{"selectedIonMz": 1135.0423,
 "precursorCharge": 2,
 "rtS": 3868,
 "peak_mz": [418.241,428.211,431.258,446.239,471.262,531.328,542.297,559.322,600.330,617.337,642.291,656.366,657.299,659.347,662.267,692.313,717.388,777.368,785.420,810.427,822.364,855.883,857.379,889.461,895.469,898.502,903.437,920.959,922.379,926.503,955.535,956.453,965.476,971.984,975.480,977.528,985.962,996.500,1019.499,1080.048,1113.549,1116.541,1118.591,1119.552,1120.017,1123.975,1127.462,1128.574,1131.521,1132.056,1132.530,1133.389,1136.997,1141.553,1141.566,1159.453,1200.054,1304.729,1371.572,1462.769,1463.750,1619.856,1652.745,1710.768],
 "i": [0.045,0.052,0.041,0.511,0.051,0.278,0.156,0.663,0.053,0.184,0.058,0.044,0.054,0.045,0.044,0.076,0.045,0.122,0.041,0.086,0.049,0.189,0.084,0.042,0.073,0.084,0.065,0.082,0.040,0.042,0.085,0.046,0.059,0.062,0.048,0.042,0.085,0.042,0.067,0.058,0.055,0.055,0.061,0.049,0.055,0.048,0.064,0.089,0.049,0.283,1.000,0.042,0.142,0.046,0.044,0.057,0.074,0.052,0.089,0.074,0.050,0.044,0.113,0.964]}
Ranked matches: {"AQVFIPELGC(+57.02)TFEC(+57.02)PPTFR": 0.99}
Modified residues: carbamidomethylation on C10 and carbamidomethylation on C14
Formula: C103H153N25O29S2
Error: -0.3 ppm
Share of listed intensity explained: 49%
Order not fixed by the main ion series: A1-V3, C10-E13, P15-R19
Annotated peaks:
617.337  y5
777.368  y6
1371.572  y11
1710.768  y14
855.883  y14^2
985.962  y16^2
446.239  b4
559.322  b5
656.366  b6
785.420  b7
898.502  b8
955.535  b9
1652.745  b14
903.437  y15-H2O^2
542.297  b5-NH3
418.241  a4
531.328  a5

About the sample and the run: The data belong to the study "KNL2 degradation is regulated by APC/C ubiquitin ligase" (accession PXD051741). In terms of species, the sample is from Arabidopsis thaliana. Sample conditions: extract: IgG bead affinity purification, in-gel tryptic digest. Proteins were cut into peptides with trypsin. Run on maXis.